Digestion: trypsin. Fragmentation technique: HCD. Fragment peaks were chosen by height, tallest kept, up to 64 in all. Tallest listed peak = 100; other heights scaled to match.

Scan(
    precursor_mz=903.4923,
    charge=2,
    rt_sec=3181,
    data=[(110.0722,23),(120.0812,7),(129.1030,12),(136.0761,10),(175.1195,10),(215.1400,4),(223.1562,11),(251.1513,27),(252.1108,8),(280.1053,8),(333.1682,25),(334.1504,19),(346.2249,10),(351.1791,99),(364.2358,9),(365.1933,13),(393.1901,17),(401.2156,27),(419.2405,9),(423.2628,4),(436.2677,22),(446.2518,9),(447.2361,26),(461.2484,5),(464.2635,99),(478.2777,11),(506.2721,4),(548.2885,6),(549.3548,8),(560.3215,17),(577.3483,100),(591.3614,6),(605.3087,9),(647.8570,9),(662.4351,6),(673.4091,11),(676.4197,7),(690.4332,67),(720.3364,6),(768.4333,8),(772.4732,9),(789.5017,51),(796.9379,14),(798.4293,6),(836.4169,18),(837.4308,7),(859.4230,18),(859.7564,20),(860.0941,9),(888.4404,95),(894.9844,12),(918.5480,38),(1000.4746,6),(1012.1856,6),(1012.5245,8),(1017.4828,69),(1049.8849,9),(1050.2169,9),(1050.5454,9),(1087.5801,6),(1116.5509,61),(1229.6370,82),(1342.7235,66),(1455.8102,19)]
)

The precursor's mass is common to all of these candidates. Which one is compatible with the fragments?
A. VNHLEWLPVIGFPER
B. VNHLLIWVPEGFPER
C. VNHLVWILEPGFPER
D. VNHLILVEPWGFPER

D = VNHLILVEPWGFPER. The b and y ions that match come to 9 for A, 13 for B, 9 for C and 17 for D.

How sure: 98%
Ion assignments: y1 175.1195; y3 401.2156; y4 548.2885; y5 605.3087; y7 888.4404; y8 1017.4828; y9 1116.5509; y10 1229.6370; y11 1342.7235; y12 1455.8102; y13²⁺ 796.9379; b3 351.1791; b4 464.2635; b5 577.3483; b6 690.4332; b7 789.5017; b8 918.5480; b3-H2O 333.1682; b3-NH3 334.1504; b4-H2O 446.2518; b4-NH3 447.2361; b5-NH3 560.3215; b6-NH3 673.4091; b7-NH3 772.4732; a4 436.2677; a5 549.3548; a6 662.4351; precursor-NH3²⁺ 894.9844; internal HL-CO 223.1562; internal HL 251.1513; internal NH 252.1108; internal HLI 364.2358; internal NHL 365.1933; internal NHLI 478.2777; imm(H) 110.0722; imm(F) 120.0812